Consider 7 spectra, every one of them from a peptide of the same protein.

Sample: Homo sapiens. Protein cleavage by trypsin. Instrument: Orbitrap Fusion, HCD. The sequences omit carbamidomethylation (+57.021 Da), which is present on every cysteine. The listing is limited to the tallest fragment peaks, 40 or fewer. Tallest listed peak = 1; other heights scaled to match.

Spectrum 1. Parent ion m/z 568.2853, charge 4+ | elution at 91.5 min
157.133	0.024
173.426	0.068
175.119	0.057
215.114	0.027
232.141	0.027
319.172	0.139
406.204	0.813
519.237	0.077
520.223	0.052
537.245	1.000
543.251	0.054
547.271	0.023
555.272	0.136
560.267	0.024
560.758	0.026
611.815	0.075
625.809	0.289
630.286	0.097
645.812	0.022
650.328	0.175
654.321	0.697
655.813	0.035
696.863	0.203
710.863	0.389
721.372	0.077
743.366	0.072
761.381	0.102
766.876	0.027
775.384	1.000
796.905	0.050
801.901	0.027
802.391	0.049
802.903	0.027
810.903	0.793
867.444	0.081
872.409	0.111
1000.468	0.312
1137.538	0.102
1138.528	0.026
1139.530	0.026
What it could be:
1. REGAESLEQHLGLEALMSSGR - 99%
Interpreted peaks:
157.133	0.024 (?)
173.426	0.068 (?)
175.119	0.057 (y1+)
215.114	0.027 (y2-NH3+)
232.141	0.027 (y2+)
319.172	0.139 (y3+)
406.204	0.813 (y4+)
519.237	0.077 (y5-H2O+)
520.223	0.052 (y5-NH3+)
537.245	1.000 (y5+)
543.251	0.054 (b5+)
547.271	0.023 (?)
555.272	0.136 (?)
560.267	0.024 (b10-H2O++)
560.758	0.026 (b10-NH3++)
611.815	0.075 (?)
625.809	0.289 (b11++)
630.286	0.097 (b6+)
645.812	0.022 (b12-NH3++)
650.328	0.175 (y6+)
654.321	0.697 (b12++)
655.813	0.035 (?)
696.863	0.203 (?)
710.863	0.389 (b13++)
721.372	0.077 (y7+)
743.366	0.072 (b7+)
761.381	0.102 (?)
766.876	0.027 (b14-NH3++)
775.384	1.000 (b14++)
796.905	0.050 (?)
801.901	0.027 (b15-H2O++)
802.391	0.049 (b15-NH3++)
802.903	0.027 (?)
810.903	0.793 (b15++)
867.444	0.081 (b16++)
872.409	0.111 (b8+)
1000.468	0.312 (b9+)
1137.538	0.102 (b10+)
1138.528	0.026 (?)
1139.530	0.026 (?)

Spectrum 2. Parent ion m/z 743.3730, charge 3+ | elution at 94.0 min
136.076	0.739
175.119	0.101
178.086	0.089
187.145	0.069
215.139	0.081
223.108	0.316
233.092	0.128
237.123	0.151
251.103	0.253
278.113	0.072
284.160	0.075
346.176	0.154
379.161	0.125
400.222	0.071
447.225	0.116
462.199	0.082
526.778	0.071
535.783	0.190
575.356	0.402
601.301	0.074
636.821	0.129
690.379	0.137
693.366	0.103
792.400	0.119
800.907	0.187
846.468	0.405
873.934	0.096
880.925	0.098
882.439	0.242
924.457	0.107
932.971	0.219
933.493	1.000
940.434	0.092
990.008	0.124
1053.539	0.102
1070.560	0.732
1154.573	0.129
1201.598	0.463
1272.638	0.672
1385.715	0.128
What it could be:
1. YSLTYNTIAMHSGVDTSVLR - 99%
Interpreted peaks:
136.076	0.739 (Imm-Y)
175.119	0.101 (y1+)
178.086	0.089 (?)
187.145	0.069 (int LT-CO)
215.139	0.081 (int LT)
223.108	0.316 (a2+)
233.092	0.128 (b2-H2O+)
237.123	0.151 (?)
251.103	0.253 (b2+)
278.113	0.072 (int YN)
284.160	0.075 (?)
346.176	0.154 (b3-H2O+)
379.161	0.125 (int TYN)
400.222	0.071 (int NTIA)
447.225	0.116 (b4-H2O+)
462.199	0.082 (?)
526.778	0.071 (y10-H2O++)
535.783	0.190 (y10++)
575.356	0.402 (y5+)
601.301	0.074 (y11++)
636.821	0.129 (y12++)
690.379	0.137 (y6+)
693.366	0.103 (y13++)
792.400	0.119 (y15-NH3++)
800.907	0.187 (y15++)
846.468	0.405 (y8+)
873.934	0.096 (y16-NH3++)
880.925	0.098 (?)
882.439	0.242 (y16++)
924.457	0.107 (y17-NH3++)
932.971	0.219 (y17++)
933.493	1.000 (y9+)
940.434	0.092 (?)
990.008	0.124 (?)
1053.539	0.102 (y10-NH3+)
1070.560	0.732 (y10+)
1154.573	0.129 (?)
1201.598	0.463 (y11+)
1272.638	0.672 (y12+)
1385.715	0.128 (y13+)

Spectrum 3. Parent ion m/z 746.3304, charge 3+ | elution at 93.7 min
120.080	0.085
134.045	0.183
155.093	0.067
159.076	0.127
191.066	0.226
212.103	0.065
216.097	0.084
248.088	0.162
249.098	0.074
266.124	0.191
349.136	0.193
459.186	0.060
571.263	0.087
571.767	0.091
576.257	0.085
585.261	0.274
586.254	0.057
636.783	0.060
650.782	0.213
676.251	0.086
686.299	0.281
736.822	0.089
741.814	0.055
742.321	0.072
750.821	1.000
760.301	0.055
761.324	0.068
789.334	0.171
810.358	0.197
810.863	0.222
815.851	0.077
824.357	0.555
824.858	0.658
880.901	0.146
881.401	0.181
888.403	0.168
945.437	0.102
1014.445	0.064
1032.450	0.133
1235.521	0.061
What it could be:
1. HQCSYLVGSHMAEFLQTGGD - 99%
Interpreted peaks:
120.080	0.085 (Imm-F)
134.045	0.183 (y1+)
155.093	0.067 (?)
159.076	0.127 (int TG)
191.066	0.226 (y2+)
212.103	0.065 (?)
216.097	0.084 (int TGG)
248.088	0.162 (y3+)
249.098	0.074 (b2-NH3+)
266.124	0.191 (b2+)
349.136	0.193 (y4+)
459.186	0.060 (y5-H2O+)
571.263	0.087 (?)
571.767	0.091 (?)
576.257	0.085 (b10-H2O++)
585.261	0.274 (b10++)
586.254	0.057 (?)
636.783	0.060 (?)
650.782	0.213 (b11++)
676.251	0.086 (b5+)
686.299	0.281 (b12++)
736.822	0.089 (?)
741.814	0.055 (b13-H2O++)
742.321	0.072 (b13-H2O++ iso1)
750.821	1.000 (b13++)
760.301	0.055 (?)
761.324	0.068 (?)
789.334	0.171 (b6+)
810.358	0.197 (?)
810.863	0.222 (?)
815.851	0.077 (?)
824.357	0.555 (b14++)
824.858	0.658 (b14++ iso1)
880.901	0.146 (b15++)
881.401	0.181 (b15++ iso1)
888.403	0.168 (b7+)
945.437	0.102 (?)
1014.445	0.064 (b9-H2O+)
1032.450	0.133 (b9+)
1235.521	0.061 (?)

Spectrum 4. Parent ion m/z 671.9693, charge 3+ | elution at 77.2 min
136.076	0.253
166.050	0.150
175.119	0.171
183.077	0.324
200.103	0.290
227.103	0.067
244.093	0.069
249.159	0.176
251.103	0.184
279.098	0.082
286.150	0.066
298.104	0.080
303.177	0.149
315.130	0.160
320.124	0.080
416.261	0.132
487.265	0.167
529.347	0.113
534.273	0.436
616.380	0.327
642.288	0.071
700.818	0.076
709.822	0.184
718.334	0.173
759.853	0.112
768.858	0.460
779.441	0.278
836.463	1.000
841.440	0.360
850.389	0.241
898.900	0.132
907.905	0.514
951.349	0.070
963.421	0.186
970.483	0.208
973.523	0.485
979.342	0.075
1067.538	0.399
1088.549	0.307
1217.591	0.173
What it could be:
1. AQDYTW(diox)EDHGYSLIQR - 90%
Interpreted peaks:
136.076	0.253 (Imm-Y)
166.050	0.150 (?)
175.119	0.171 (y1+)
183.077	0.324 (b2-NH3+)
200.103	0.290 (b2+)
227.103	0.067 (?)
244.093	0.069 (int QD)
249.159	0.176 (?)
251.103	0.184 (int YS)
279.098	0.082 (int DY)
286.150	0.066 (y2-NH3+)
298.104	0.080 (b3-NH3+)
303.177	0.149 (y2+)
315.130	0.160 (b3+)
320.124	0.080 (int TW(diox))
416.261	0.132 (y3+)
487.265	0.167 (y8++)
529.347	0.113 (y4+)
534.273	0.436 (?)
616.380	0.327 (y5+)
642.288	0.071 (?)
700.818	0.076 (?)
709.822	0.184 (y11-NH3++)
718.334	0.173 (y11++)
759.853	0.112 (y12-H2O++)
768.858	0.460 (y12++)
779.441	0.278 (y6+)
836.463	1.000 (y7+)
841.440	0.360 (?)
850.389	0.241 (y13++)
898.900	0.132 (y14-H2O++)
907.905	0.514 (y14++)
951.349	0.070 (?)
963.421	0.186 (y15-NH3++)
970.483	0.208 (?)
973.523	0.485 (y8+)
979.342	0.075 (?)
1067.538	0.399 (?)
1088.549	0.307 (y9+)
1217.591	0.173 (y10+)

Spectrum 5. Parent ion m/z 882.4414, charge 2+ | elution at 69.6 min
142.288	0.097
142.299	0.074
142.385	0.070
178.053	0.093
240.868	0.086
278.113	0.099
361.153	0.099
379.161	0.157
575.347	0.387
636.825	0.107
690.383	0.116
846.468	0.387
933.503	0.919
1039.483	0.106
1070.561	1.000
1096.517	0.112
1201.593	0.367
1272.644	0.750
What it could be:
1. YNTIAMHSGVDTSVLR - 99%
Interpreted peaks:
142.288	0.097 (?)
142.299	0.074 (?)
142.385	0.070 (?)
178.053	0.093 (?)
240.868	0.086 (?)
278.113	0.099 (b2+)
361.153	0.099 (b3-H2O+)
379.161	0.157 (b3+)
575.347	0.387 (y5+)
636.825	0.107 (y12++)
690.383	0.116 (y6+)
846.468	0.387 (y8+)
933.503	0.919 (y9+)
1039.483	0.106 (?)
1070.561	1.000 (y10+)
1096.517	0.112 (?)
1201.593	0.367 (y11+)
1272.644	0.750 (y12+)

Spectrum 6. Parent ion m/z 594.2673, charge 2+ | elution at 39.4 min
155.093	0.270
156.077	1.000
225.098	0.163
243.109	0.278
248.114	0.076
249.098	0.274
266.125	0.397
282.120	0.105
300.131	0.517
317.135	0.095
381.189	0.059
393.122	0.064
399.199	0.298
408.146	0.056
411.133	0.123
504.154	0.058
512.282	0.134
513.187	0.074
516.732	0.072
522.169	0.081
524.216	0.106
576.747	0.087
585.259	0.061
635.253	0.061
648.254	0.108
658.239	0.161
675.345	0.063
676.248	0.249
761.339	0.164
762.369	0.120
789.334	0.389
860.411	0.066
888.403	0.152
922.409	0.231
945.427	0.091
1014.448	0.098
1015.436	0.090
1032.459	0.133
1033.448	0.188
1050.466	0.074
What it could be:
1. HQCSYLVGSH - 99%
Interpreted peaks:
155.093	0.270 (?)
156.077	1.000 (y1+)
225.098	0.163 (y2-H2O+)
243.109	0.278 (y2+)
248.114	0.076 (b2-H2O+)
249.098	0.274 (b2-NH3+)
266.125	0.397 (b2+)
282.120	0.105 (y3-H2O+)
300.131	0.517 (y3+)
317.135	0.095 (?)
381.189	0.059 (y4-H2O+)
393.122	0.064 (int CSY-H2O)
399.199	0.298 (y4+)
408.146	0.056 (b3-H2O+)
411.133	0.123 (int CSY)
504.154	0.058 (?)
512.282	0.134 (y5+)
513.187	0.074 (b4+)
516.732	0.072 (b9++)
522.169	0.081 (?)
524.216	0.106 (int CSYL)
576.747	0.087 (?)
585.259	0.061 (p-H2O++)
635.253	0.061 (?)
648.254	0.108 (a5+)
658.239	0.161 (b5-H2O+)
675.345	0.063 (y6+)
676.248	0.249 (b5+)
761.339	0.164 (a6+)
762.369	0.120 (?)
789.334	0.389 (b6+)
860.411	0.066 (a7+)
888.403	0.152 (b7+)
922.409	0.231 (y8+)
945.427	0.091 (b8+)
1014.448	0.098 (b9-H2O+)
1015.436	0.090 (b9-NH3+)
1032.459	0.133 (b9+)
1033.448	0.188 (y9-NH3+)
1050.466	0.074 (y9+)

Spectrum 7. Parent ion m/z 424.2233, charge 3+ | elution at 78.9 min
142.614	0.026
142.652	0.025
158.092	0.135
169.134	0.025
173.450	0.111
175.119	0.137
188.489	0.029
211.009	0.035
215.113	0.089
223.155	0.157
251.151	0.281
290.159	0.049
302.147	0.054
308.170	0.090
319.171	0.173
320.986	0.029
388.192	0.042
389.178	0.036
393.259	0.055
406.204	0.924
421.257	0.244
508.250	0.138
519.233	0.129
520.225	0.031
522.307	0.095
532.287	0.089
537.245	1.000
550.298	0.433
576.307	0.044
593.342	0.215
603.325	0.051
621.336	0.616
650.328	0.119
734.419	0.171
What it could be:
1. HLGLEALMSSGR - 99%
Interpreted peaks:
142.614	0.026 (?)
142.652	0.025 (?)
158.092	0.135 (y1-NH3+)
169.134	0.025 (?)
173.450	0.111 (?)
175.119	0.137 (y1+)
188.489	0.029 (?)
211.009	0.035 (?)
215.113	0.089 (y2-NH3+)
223.155	0.157 (a2+)
251.151	0.281 (b2+)
290.159	0.049 (b3-H2O+)
302.147	0.054 (y3-NH3+)
308.170	0.090 (b3+)
319.171	0.173 (y3+)
320.986	0.029 (?)
388.192	0.042 (y4-H2O+)
389.178	0.036 (y4-NH3+)
393.259	0.055 (a4+)
406.204	0.924 (y4+)
421.257	0.244 (b4+)
508.250	0.138 (?)
519.233	0.129 (y5-H2O+)
520.225	0.031 (?)
522.307	0.095 (a5+)
532.287	0.089 (b5-H2O+)
537.245	1.000 (y5+)
550.298	0.433 (b5+)
576.307	0.044 (?)
593.342	0.215 (a6+)
603.325	0.051 (b6-H2O+)
621.336	0.616 (b6+)
650.328	0.119 (y6+)
734.419	0.171 (b7+)

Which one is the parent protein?
Sestrin-2 (SESN2, P58004).

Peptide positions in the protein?
REGAESLEQHLGLEALMSSGR (55-75), HLGLEALMSSGR (64-75), HQCSYLVGSH (123-132), HQCSYLVGSHMAEFLQTGGD (123-142), AQDYTWEDHGYSLIQR (339-354), YSLTYNTIAMHSGVDTSVLR (371-390), YNTIAMHSGVDTSVLR (375-390).

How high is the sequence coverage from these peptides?
Residues covered: 77; residues in the protein: 480; coverage: 16%.